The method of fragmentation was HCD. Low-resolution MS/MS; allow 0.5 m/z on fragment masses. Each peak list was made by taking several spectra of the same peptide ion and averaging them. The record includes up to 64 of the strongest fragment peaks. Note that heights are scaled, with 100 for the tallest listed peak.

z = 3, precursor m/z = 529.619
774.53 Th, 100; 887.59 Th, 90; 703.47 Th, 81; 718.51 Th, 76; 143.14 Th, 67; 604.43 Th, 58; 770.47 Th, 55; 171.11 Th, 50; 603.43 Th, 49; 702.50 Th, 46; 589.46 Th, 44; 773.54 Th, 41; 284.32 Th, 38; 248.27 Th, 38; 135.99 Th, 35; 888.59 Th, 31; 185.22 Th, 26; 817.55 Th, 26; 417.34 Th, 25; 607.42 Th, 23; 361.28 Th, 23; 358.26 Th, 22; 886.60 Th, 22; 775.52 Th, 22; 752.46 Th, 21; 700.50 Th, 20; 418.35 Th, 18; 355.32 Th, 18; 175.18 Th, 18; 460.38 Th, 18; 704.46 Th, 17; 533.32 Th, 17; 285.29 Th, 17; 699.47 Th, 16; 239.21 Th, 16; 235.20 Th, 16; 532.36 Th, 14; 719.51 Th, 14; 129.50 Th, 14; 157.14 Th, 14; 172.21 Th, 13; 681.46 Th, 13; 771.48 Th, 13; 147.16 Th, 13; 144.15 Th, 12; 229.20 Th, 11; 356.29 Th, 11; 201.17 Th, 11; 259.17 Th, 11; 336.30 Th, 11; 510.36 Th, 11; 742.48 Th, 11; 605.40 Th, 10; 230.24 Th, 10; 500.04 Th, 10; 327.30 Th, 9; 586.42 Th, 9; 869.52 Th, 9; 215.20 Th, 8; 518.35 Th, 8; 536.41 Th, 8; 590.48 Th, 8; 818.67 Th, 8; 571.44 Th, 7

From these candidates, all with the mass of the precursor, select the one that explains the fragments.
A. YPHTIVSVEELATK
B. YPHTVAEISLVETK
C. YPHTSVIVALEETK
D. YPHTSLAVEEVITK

D, YPHTSLAVEEVITK.

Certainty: near certain
Fragment annotation:
- 718.51: y(6)+
- 770.47: b(7)+
- 589.46: y(5)+
- 248.27: y(2)+
- 817.55: y(7)+
- 361.28: y(3)+
- 752.46: b(7)-H2O+
- 700.50: y(6)-H2O+
- 460.38: y(4)+
- 699.47: b(6)+
- 719.51: y(6)+ iso1
- 681.46: b(6)-H2O+
- 771.48: b(7)+ iso1
- 147.16: y(1)+
- 500.04: b(9)++
- 586.42: b(5)+ or y(11)-H2O++
- 869.52: b(8)+
- 590.48: y(5)+ iso1
- 818.67: y(7)+ iso1
- 571.44: y(5)-H2O+